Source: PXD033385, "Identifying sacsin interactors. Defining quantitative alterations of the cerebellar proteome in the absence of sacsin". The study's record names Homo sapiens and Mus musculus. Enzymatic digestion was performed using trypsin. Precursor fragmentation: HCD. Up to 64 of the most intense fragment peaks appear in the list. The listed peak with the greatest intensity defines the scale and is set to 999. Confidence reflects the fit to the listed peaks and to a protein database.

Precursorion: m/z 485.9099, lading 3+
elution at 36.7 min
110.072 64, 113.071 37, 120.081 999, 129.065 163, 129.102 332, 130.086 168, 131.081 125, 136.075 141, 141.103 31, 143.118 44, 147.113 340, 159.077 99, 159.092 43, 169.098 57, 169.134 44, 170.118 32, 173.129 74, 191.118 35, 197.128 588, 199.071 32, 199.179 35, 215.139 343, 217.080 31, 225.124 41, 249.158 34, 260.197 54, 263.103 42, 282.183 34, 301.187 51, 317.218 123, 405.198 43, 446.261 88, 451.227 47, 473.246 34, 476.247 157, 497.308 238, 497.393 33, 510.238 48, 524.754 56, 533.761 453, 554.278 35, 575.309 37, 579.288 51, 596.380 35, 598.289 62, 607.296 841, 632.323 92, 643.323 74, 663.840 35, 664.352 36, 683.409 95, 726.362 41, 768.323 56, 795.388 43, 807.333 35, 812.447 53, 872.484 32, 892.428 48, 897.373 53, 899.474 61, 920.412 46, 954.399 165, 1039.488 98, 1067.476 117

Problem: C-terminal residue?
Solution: Lysine, i.e. K.

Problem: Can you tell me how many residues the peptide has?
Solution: Peptide length = 12 residues.

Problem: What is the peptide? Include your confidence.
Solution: EIFDRYGEEGLK
Probability correct: 0.99

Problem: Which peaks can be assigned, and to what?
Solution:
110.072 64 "none", 113.071 37 "none", 120.081 999 "immonium F", 129.065 163 "none", 129.102 332 "y(1)-H2O", 130.086 168 "y(1)-NH3", 131.081 125 "none", 136.075 141 "immonium Y", 141.103 31 "none", 143.118 44 "none", 147.113 340 "y(1)", 159.077 99 "none", 159.092 43 "none", 169.098 57 "none", 169.134 44 "none", 170.118 32 "none", 173.129 74 "none", 191.118 35 "none", 197.128 588 "none", 199.071 32 "none", 199.179 35 "none", 215.139 343 "a(2)", 217.080 31 "none", 225.124 41 "b(2)-H2O", 249.158 34 "none", 260.197 54 "y(2)", 263.103 42 "int FD", 282.183 34 "none", 301.187 51 "none", 317.218 123 "y(3)", 405.198 43 "y(10)^3+", 446.261 88 "y(4)", 451.227 47 "none", 473.246 34 "none", 476.247 157 "y(8)^2+", 497.308 238 "none", 497.393 33 "none", 510.238 48 "none", 524.754 56 "y(9)-H2O^2+", 533.761 453 "y(9)^2+", 554.278 35 "none", 575.309 37 "y(5)", 579.288 51 "none", 596.380 35 "none", 598.289 62 "y(10)-H2O^2+", 607.296 841 "y(10)^2+", 632.323 92 "y(6)", 643.323 74 "b(5)-H2O", 663.840 35 "y(11)^2+", 664.352 36 "none", 683.409 95 "none", 726.362 41 "none", 768.323 56 "none", 795.388 43 "y(7)", 807.333 35 "none", 812.447 53 "none", 872.484 32 "none", 892.428 48 "none", 897.373 53 "none", 899.474 61 "none", 920.412 46 "none", 954.399 165 "none", 1039.488 98 "none", 1067.476 117 "none"
Looks chimeric with: SAAESISESVPVGPK (3+, m/z 486.59): b(2) 159.08, y(3) 301.19, y(5) 497.31, y(6) 596.38, y(7) 683.41, y(8) 812.45